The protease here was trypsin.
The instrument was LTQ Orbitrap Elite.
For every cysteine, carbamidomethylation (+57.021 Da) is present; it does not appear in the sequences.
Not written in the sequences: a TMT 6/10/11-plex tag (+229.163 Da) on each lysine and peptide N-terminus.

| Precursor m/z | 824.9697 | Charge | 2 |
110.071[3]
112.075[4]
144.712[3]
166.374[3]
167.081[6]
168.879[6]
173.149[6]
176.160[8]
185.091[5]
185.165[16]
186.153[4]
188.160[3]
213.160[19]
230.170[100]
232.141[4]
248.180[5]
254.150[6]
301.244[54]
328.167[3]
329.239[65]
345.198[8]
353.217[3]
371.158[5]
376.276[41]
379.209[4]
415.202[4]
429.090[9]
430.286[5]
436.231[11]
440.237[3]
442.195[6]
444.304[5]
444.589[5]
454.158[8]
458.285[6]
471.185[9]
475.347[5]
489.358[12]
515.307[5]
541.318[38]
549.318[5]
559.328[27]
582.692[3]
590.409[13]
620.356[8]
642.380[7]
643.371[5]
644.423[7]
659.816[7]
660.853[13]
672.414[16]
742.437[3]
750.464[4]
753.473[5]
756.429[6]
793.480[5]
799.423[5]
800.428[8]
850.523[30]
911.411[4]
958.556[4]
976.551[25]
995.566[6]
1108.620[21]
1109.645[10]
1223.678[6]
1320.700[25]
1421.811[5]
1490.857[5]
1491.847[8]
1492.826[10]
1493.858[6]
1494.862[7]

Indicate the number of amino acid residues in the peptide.
Number of residues: 11.

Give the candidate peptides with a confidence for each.
VPN[Deamidated]GSNPYTLK
Match confidence: 98%
Other candidates: none close

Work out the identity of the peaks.
230.17: whole tag, 301.24: a1, 329.24: b1, 376.28: y1, 471.19: internal PN[Deamidated]GSN, 489.36: y2, 541.32: b3, 590.41: y3, 660.85: y10^2, 753.47: y4, 850.52: y5, 1108.62: y8, 1320.70: y10

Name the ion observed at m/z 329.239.
The signal at m/z 329.239 is annotated b1: the first residue (V), charge 1+.

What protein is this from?
Heterogeneous nuclear ribonucleoprotein L-like (Hnrnpll, A0ABK0M262), residues 572 to 582 (shared; other genes: 1).

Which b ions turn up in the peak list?
b1 and b3.